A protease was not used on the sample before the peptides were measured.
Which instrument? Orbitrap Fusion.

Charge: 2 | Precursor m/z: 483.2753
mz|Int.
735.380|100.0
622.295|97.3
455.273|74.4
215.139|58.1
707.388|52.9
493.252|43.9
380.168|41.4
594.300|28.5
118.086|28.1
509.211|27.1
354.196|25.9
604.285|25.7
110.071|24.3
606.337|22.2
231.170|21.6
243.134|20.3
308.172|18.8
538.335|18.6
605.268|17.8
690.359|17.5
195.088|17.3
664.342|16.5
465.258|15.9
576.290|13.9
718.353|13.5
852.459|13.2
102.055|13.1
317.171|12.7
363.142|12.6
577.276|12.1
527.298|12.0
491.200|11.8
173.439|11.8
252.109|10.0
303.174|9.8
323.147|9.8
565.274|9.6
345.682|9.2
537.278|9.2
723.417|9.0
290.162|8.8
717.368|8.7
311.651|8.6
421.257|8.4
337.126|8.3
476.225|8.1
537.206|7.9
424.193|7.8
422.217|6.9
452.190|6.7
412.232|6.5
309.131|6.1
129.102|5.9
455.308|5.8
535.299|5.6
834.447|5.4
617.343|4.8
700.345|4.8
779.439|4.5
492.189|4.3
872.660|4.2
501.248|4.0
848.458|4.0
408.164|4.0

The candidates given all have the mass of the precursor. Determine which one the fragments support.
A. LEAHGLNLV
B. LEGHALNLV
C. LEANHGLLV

C
Matched b and y fragment ions: 7 for A, 7 for B and 11 for C.

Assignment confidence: 0.99
Interpreted peaks: 118.09 is y_1; 231.17 is y_2; 538.34 is y_5; 723.42 is y_7; 852.46 is y_8; 243.13 is b_2; 565.27 is b_5; 622.30 is b_6; 311.65 is b_6++; 735.38 is b_7; 848.46 is b_8; 834.45 is y_8-H2O; 604.29 is b_6-H2O; 605.27 is b_6-NH3; 717.37 is b_7-H2O; 718.35 is b_7-NH3; 215.14 is a_2; 537.28 is a_5; 594.30 is a_6; 707.39 is a_7; 195.09 is internal HG; 252.11 is internal NH; 308.17 is internal HGL; 309.13 is internal NHG; 323.15 is internal ANH; 380.17 is internal ANHG; 421.26 is internal HGLL; 422.22 is internal NHGL; 452.19 is internal EANH; 102.06 is E immonium; 110.07 is H immonium